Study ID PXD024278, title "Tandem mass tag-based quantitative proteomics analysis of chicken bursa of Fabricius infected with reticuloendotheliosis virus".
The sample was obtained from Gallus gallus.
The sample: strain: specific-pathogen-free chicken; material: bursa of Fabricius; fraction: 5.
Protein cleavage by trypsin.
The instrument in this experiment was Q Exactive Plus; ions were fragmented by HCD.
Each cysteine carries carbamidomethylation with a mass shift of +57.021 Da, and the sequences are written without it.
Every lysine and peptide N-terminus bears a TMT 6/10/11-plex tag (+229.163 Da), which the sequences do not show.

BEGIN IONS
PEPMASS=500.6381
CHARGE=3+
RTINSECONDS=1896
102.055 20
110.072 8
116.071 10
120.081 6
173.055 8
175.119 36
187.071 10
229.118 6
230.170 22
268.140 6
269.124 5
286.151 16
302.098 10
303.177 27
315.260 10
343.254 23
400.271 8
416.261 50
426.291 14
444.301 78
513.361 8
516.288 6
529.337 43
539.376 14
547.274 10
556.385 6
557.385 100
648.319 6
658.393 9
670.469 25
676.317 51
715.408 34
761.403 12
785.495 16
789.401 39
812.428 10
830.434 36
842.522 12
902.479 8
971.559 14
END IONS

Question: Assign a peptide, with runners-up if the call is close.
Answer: LTLLDGELLQR (99%)

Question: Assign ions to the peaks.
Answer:
102.055 → E immonium
173.055 → internal DG
175.119 → y1
187.071 → internal GE
229.118 → internal LD
230.170 → intact tag
286.151 → y2-NH3
302.098 → internal DGE
303.177 → y2
315.260 → a1
343.254 → b1
416.261 → y3
426.291 → b2-H2O
444.301 → b2
539.376 → b3-H2O
557.385 → b3
658.393 → y5
670.469 → b4
715.408 → y6
785.495 → b5
812.428 → y7-H2O
830.434 → y7
842.522 → b6
971.559 → b7